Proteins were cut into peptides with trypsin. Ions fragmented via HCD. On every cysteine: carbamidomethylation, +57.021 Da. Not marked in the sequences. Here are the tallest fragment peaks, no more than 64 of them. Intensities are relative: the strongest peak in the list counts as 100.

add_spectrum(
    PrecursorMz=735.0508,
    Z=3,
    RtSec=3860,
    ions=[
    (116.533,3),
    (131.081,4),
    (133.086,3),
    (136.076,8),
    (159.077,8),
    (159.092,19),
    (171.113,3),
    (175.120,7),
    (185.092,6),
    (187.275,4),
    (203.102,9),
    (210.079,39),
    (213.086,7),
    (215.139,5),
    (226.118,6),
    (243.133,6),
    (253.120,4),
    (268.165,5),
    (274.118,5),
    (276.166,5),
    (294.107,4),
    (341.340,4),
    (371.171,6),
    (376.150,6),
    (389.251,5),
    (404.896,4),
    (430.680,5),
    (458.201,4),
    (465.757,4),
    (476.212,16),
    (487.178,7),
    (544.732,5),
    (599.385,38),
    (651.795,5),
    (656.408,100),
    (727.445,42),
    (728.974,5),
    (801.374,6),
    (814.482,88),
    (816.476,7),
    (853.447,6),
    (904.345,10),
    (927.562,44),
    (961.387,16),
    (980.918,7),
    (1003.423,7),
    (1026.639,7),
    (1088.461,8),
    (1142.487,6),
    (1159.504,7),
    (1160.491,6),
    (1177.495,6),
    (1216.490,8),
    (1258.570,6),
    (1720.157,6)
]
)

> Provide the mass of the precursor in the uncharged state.
2202.131 Da; that is (m/z − 1.00728) times 3.

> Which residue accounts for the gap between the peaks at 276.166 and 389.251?
The spacing of 113.085 matches leucine or isoleucine (L/I), whose residue mass is 113.084.

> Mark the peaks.
131.081 SA-28 internal, 159.077 SA internal, 159.092 imm(W), 171.113 AV internal, 175.120 y1, 185.092 b2-18, 203.102 b2, 215.139 IT internal, 226.118 PQ internal, 268.165 GPI internal, 274.118 WS internal, 276.166 y2, 371.171 b3-18, 389.251 y3, 458.201 b4-18, 476.212 b4, 599.385 y5, 656.408 y6, 727.445 y7, 814.482 y8, 927.562 y9, 1026.639 y10, 1088.461 b11-18, 1159.504 b12-18, 1160.491 b12-17, 1177.495 b12, 1258.570 b13-18

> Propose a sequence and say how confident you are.
TTWSPQSSSGSAVLSAGPIITR
Confidence: confident, 99%

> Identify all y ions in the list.
y1, y2, y3, y5, y6, y7, y8, y9 and y10.